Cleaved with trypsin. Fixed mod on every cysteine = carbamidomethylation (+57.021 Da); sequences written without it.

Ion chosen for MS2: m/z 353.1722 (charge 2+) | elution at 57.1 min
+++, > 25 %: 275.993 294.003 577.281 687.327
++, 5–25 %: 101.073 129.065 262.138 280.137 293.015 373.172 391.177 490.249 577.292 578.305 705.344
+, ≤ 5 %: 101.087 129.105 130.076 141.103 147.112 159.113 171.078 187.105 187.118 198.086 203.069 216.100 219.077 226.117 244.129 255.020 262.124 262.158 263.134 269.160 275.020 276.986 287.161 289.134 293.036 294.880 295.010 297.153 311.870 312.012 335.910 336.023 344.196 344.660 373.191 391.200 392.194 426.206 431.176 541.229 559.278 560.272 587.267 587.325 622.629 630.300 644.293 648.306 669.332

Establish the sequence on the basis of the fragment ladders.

The precursor, m/z 353.1722 with charge state 2+, has neutral mass 704.330 Da.

Take water plus a proton (19.018) as the start and read the y series from the C-terminus:
y1 147.112: +128.094 = K
y2 262.138: +115.026 = D
y3 391.177: +129.039 = E
y4 490.249: +99.072 = V
y5 577.281: +87.032 = S
Intact peptide (MH+) less the final y ion: 128.06 = tentatively Q, or A + G, order unknown

Reading from the N-terminal end, the b series starts at a proton (1.007):
b? 129.065: +128.058 = tentatively Q, or A + G, order unknown
b? 216.100: +87.035 = S

From these steps alone: (128.058 Da)SVEDK.

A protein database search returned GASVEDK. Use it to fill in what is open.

128.058 Da is GA, whose residues add up to 128.059.
Whole peptide: calculated 704.334 Da, measured 704.330.

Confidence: almost certain, 98%
Labelled peaks:
- y5+, 577.281
- y4+, 490.249
- y3+, 391.177
- y3-H2O+, 373.172
- y2+, 262.138
- b2+, 129.065
- y5-H2O++, 280.137
- int. SV-CO, 159.113
- y6-H2O+, 630.300
- b3+, 216.100
- y1+, 147.112
- int. SV, 187.105
- b4-H2O+, 297.153
- y2-H2O+, 244.129
- int. SVED, 431.176
- p-NH3++, 344.660
- b3-H2O+, 198.086
- b6-H2O+, 541.229